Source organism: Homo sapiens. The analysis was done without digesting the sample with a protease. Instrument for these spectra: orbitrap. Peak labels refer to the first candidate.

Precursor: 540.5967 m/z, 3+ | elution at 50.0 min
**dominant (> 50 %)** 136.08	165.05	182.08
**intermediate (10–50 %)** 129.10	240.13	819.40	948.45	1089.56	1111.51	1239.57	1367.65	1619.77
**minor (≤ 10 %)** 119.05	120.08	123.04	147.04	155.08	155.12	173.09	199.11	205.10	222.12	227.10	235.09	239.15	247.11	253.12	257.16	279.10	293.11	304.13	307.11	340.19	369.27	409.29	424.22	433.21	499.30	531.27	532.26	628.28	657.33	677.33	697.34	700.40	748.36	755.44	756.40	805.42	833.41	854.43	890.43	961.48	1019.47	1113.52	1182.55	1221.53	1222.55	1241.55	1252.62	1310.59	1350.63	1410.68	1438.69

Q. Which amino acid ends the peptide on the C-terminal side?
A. Tyrosine, Y.

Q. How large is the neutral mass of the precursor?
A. It comes to 1618.768 Da, via (m/z − 1.00728) × 3.

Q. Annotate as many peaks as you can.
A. 182.08 y1+, 253.12 y2+, 257.16 b2+, 424.22 b7++, 1089.56 b9+, 1252.62 b10+, 1367.65 b11+, 1438.69 b12+, 1182.55 y10-H2O+, 239.15 b2-H2O+, 240.13 b2-NH3+, 1350.63 b11-NH3+, 1619.77 parent+, 279.10 int YD, 293.11 int YE, 136.08 imm. Y

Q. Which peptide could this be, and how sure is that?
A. KQYEAARLEYDAY
Est. probability: 0.99